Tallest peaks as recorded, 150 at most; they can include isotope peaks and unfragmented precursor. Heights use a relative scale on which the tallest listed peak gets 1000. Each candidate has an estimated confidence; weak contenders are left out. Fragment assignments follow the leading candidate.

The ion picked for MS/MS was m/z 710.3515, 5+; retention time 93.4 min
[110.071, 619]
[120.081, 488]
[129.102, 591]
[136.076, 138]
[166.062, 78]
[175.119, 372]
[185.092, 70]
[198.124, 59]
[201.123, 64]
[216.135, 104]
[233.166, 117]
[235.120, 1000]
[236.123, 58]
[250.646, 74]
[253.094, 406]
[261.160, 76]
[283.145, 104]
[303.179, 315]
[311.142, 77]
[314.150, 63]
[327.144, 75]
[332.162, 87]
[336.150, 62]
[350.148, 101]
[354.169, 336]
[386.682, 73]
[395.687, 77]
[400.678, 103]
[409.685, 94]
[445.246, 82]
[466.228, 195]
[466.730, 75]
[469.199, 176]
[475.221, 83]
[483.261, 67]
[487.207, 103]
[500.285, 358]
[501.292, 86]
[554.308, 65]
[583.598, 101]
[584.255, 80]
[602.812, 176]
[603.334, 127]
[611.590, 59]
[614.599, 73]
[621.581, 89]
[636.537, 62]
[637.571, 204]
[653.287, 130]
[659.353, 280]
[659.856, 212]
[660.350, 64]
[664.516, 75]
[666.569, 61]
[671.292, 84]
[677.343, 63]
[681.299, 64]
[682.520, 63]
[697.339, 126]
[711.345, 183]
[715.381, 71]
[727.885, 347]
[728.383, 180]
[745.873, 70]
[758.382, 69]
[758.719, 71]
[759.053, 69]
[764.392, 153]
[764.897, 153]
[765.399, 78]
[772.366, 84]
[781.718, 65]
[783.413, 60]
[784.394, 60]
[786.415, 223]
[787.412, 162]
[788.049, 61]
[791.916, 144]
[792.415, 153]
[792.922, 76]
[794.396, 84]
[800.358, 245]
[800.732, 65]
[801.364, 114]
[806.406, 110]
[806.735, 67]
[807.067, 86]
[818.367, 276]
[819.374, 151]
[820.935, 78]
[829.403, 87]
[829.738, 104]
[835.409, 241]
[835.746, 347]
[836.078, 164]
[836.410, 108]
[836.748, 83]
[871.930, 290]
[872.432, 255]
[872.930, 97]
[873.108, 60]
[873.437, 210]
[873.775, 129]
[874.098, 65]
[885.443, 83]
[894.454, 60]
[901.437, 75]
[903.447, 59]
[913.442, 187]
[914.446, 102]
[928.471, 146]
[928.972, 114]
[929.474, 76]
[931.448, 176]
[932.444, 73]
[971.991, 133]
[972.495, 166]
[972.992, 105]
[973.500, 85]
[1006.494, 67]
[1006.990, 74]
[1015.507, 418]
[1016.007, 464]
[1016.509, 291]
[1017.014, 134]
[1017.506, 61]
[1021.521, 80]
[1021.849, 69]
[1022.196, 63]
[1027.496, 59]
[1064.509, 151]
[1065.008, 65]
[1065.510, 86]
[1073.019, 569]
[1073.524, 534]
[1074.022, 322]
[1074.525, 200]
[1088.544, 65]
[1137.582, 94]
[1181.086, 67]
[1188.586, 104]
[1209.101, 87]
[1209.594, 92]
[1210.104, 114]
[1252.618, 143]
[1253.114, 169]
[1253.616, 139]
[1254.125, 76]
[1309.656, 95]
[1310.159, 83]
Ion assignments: 175.12 y1 +R | 500.29 y4 +PVE | 250.65 y4^2 | 715.38 y6 +SQ | 786.42 y7 +A | 901.44 y8 +D | 602.81 y10^2 +FR | 659.35 y11^2 +L | 727.89 y12^2 +H | 791.92 y13^2 +Q | 871.93 y14^2 +C[Carbamidomethyl] | 928.47 y15^2 +L | 971.99 y16^2 +S | 1015.51 y17^2 +S | 677.34 y17^3 | 1073.02 y18^2 +D | 758.38 y19^3 +K | 1209.10 y21^2 +GS | 806.41 y21^3 | 1252.62 y22^2 +S | 835.41 y22^3 | 873.11 y23^3 +L | 1137.58 y30^3 | 235.12 b2 +HP | 487.21 b4 +HD | 584.26 b5 +P | 671.29 b6 +S | 336.15 b6^2 | 818.37 b7 +F | 409.69 b7^2 | 931.45 b8 +L | 466.23 b8^2 | 1188.59 b11 +LSG | 903.45 b17^2 | 483.26 y4-17 | 783.41 y13-17^2 | 1006.49 y17-18^2 | 1064.51 y18-17^2 | 354.17 b3-18 | 469.20 b4-18 | 653.29 b6-18 | 327.14 b6-18^2 | 800.36 b7-18 | 400.68 b7-18^2 | 913.44 b8-18 | 794.40 b15-18^2 | 894.45 b17-18^2 | 185.09 int(PS) | 198.12 int(SK-18) | 201.12 int(LS) | 216.14 int(SK) | 233.17 int(FL-28) | 253.09 int(HD) | 261.16 int(FL) | 314.15 int(PSF-18) | 332.16 int(PSF) | 350.15 int(PHD) | 445.25 int(PSFL) | 681.30 int(PHDPSF) | 110.07 imm H | 120.08 imm F | 236.12 b2 M+1 | 466.73 b8^2 M+1 | 501.29 y4 M+1 | 659.86 y11^2 M+1 | 728.38 y12^2 M+1 | 758.72 y19^3 M+1 | 759.05 y19^3 M+2 | 787.41 y7 M+1 | 792.42 y13^2 M+1 | 792.92 y13^2 M+2 | 801.36 b7-18 M+1 | 806.74 y21^3 M+1 | 807.07 y21^3 M+2 | 819.37 b7 M+1 | 835.75 y22^3 M+1 | 836.08 y22^3 M+2 | 836.41 y22^3 M+3 | 872.43 y14^2 M+1 | 872.93 y14^2 M+2 | 914.45 b8-18 M+1 | 928.97 y15^2 M+1 | 929.47 y15^2 M+2 | 932.44 b8 M+1 | 972.50 y16^2 M+1 | 972.99 y16^2 M+2 | 973.50 y16^2 M+3 | 1006.99 y17-18^2 M+1 | 1016.01 y17^2 M+1 | 1016.51 y17^2 M+2 | 1017.01 y17^2 M+3 | 1065.01 y18-17^2 M+1 | 1065.51 y18-17^2 M+2 | 1073.52 y18^2 M+1 | 1074.02 y18^2 M+2 | 1074.53 y18^2 M+3 | 1209.59 y21^2 M+1 | 1210.10 y21^2 M+2 | 1253.11 y22^2 M+1 | 1253.62 y22^2 M+2 | 1254.13 y22^2 M+3
Candidates, best first:
* HPHDPSFLLSGSKDSSLC[Carbamidomethyl]QHLFRDASQPVER (confidence 0.99)
Calculated mass: 3546.7062 Da | Explained intensity: 77% | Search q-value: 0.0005 | Protein's organism: Homo sapiens | Observed mass: 3546.721 Da | Residues the ladder does not order: H3-D4, F22-R23, S26-Q27, P28-E30

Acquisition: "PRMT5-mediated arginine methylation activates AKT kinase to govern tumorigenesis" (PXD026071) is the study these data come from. The sample material stems from Homo sapiens. HA-AKT1 immunoprecipitated from transfected HEK293T cells, SDS-PAGE band excised, trypsin digested; EASY nLC 1200, C18 50 cm column, 180 min gradient; Orbitrap Fusion Lumos DDA with HCD; MaxQuant search. Conditions of this sample: strain: HEK293T; material: cells; genotype: HA-AKT1 overexpression; time: 48 h post transfection; extract: HA immunoprecipitation, AKT1 gel band. Peptides were produced with trypsin as the protease. Instrument used: Orbitrap Fusion Lumos. Fragmentation used: HCD.